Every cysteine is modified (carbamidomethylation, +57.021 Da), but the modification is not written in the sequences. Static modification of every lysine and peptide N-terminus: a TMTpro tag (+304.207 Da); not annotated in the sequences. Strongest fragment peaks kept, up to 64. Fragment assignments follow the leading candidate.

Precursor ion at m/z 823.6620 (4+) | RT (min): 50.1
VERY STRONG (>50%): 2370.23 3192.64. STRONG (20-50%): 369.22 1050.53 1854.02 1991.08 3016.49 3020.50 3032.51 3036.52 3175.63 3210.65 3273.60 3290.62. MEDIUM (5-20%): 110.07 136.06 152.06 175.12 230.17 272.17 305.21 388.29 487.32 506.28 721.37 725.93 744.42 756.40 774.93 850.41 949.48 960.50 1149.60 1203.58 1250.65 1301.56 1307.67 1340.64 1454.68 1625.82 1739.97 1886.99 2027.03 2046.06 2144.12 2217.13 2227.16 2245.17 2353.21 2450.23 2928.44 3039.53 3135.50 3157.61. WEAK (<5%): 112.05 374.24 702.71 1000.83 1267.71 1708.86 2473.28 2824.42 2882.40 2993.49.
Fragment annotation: 110.07 -> imm(H), 175.12 -> y1, 272.17 -> y2, 305.21 -> tag ion, 369.22 -> y3, 487.32 -> b2-H3PO4, 506.28 -> y4, 702.71 -> y16^3, 721.37 -> y6, 744.42 -> b4-H3PO4, 850.41 -> y7, 949.48 -> y8, 960.50 -> b6-H3PO4, 1050.53 -> y9, 1149.60 -> y10, 1203.58 -> b8-H3PO4, 1250.65 -> y11, 1301.56 -> b8, 1307.67 -> y12, 1340.64 -> b9-H3PO4, 1454.68 -> b10-H3PO4, 1739.97 -> y13, 1854.02 -> y14, 1886.99 -> b11-H3PO4, 1991.08 -> y15, 2144.12 -> b14-H3PO4, 2217.13 -> y17-NH3, 2245.17 -> b15-H3PO4, 2450.23 -> y19, 2473.28 -> b17-H3PO4
Interpretation: S[+79.9663]LQETDQDHNKGTVTVENTHPPR 99%
Calculated mass: 3290.6178 Da
Precursor mass error: +0.3 ppm
Intensity explained: 37%
Cleavages seen: 16 of 22
Precursor neutral mass: 3290.619 Da
Order not fixed by the main ion series: S1-E4, T5-Q7, N18-T19

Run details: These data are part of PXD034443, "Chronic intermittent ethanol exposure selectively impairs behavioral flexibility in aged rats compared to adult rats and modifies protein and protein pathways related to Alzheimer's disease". Sampled organism(s): Rattus norvegicus. Sample conditions: material: hippocampus; time: aged (70 weeks old at start); extract: phosphopeptide enrichment; tmt mix: ethanol gavage and water gavage rats; fraction: 4. Proteins were cut into peptides with trypsin. Which instrument? Q Exactive HF.